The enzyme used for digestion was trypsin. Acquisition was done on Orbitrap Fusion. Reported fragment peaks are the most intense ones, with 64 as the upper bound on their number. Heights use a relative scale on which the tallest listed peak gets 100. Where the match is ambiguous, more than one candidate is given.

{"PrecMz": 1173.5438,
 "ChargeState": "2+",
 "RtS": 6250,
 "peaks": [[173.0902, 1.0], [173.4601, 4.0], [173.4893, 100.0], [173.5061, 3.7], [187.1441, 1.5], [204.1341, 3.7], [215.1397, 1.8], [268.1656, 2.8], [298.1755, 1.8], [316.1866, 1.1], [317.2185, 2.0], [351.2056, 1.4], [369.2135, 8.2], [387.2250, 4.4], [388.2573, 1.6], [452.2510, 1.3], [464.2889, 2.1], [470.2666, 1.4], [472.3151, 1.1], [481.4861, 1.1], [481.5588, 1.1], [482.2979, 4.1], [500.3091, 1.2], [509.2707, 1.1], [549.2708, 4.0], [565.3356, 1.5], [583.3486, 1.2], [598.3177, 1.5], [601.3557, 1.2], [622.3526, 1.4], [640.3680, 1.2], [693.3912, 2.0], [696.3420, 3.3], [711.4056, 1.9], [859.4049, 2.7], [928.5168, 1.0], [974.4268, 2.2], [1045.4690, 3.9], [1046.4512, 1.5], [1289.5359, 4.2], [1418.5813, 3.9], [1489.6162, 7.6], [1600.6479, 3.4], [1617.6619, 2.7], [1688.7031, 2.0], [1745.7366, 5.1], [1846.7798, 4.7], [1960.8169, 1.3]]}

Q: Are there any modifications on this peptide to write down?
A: Yes, it is modified: carboxymethylation on C18.

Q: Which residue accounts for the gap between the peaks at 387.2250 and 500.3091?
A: It works out to 113.0841, which fits leucine or isoleucine (L/I) (residue mass 113.0841).

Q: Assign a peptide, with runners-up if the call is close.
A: ATLTITGAQAEDEADYFC(cm)ALGK (prob. 99%)

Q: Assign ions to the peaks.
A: y2 (204.1341); y3 (317.2185); y4 (388.2573); y5 (549.2708); y6 (696.3420); y7 (859.4049); y8 (974.4268); y9 (1045.4690); y11 (1289.5359); y12 (1418.5813); y13 (1489.6162); y14 (1617.6619); y15 (1688.7031); y16 (1745.7366); y17 (1846.7798); b2 (173.0902); b4 (387.2250); b5 (500.3091); b6 (601.3557); b10 (928.5168); y14-NH3 (1600.6479); b3-H2O (268.1656); b4-H2O (369.2135); b5-H2O (482.2979); b6-H2O (583.3486); b7-H2O (640.3680); b8-H2O (711.4056); a5 (472.3151); TLT-H2O internal (298.1755); TLT internal (316.1866)

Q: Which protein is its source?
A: Ig-like domain-containing protein (A0A4X1SNR4), residues 180 to 201; number of other genes with the same peptide: 7.

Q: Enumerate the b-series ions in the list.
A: b2, b4, b5, b6 and b10.